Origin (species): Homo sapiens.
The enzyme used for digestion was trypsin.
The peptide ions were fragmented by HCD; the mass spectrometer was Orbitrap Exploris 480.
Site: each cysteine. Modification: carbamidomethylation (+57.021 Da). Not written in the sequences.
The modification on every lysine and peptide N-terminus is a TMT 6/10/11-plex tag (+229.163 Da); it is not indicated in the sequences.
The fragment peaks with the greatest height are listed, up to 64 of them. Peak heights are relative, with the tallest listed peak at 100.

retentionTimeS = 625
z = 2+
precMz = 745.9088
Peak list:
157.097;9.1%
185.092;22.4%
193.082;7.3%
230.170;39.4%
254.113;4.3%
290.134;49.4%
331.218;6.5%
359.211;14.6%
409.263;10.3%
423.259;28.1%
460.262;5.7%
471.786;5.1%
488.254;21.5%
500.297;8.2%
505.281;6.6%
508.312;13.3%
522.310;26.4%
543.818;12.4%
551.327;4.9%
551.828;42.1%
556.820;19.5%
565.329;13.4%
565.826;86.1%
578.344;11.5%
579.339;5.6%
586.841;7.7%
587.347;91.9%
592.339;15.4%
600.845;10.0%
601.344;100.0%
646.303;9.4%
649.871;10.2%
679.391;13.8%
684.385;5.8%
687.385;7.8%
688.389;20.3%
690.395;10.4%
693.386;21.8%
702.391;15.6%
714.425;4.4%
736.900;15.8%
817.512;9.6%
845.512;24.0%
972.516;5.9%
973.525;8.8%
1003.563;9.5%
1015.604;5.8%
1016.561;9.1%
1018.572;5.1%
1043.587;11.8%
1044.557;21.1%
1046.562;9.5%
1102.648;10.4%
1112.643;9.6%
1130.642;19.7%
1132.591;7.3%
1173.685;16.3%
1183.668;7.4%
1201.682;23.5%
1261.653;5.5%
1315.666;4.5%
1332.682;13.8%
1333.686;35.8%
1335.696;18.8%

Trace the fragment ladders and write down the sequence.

The precursor sits at m/z 745.9088 with charge 2+, so the neutral mass is 1489.803 Da.

y ladder as read from the C-terminus, with water plus a proton (19.018) as the base:
y2 193.082: +174.064 = tentatively S + S
y3 290.134: +97.052 = P
y? 646.303: +356.169 = a stretch that the mass alone does not identify
y? 1003.563: +357.260 = K(+229.16)
From: last y ion; to: whole peptide (MH+); difference: 487.25 = tentatively E + E, after taking off the terminal +229.16

b ions: N-terminus first, starting mass one proton (1.007):
b1 359.211: +358.204 = E with the terminal +229.16
b2 488.254: +129.043 = E
b3 845.512: +357.258 = K(+229.16)
b? 1130.642: +285.130 = a gap, perhaps E + R, or V + W
b? 1201.682: +71.040 = A
What remains between the final b ion and the whole peptide (MH+, less water)? 271.12 = a gap, perhaps D + R

Reading, N- to C-terminus: EEK{285.130}AP{174.064} (unresolved stretches are given as masses).

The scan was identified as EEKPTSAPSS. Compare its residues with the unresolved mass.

285.130 Da is PTS, whose residues add up to 285.132.
174.064 Da is SS, whose residues add up to 174.064.
Calculated mass 1489.803 Da; observed 1489.803 Da.

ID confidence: 0.99
Fragment matches:
193.082 → y2
290.134 → y3
646.303 → y7
1003.563 → y8
359.211 → b1
488.254 → b2
845.512 → b3
522.310 → b5^2+
1130.642 → b6
565.826 → b6^2+
1201.682 → b7
601.344 → b7^2+
649.871 → b8^2+
693.386 → b9^2+
556.820 → b6-18^2+
1183.668 → b7-18
592.339 → b7-18^2+
684.385 → b9-18^2+
331.218 → a1
460.262 → a2
817.512 → a3
1102.648 → a6
1173.685 → a7
736.900 → precursor-18^2+
157.097 → internal PS-28
185.092 → internal PS
230.170 → whole tag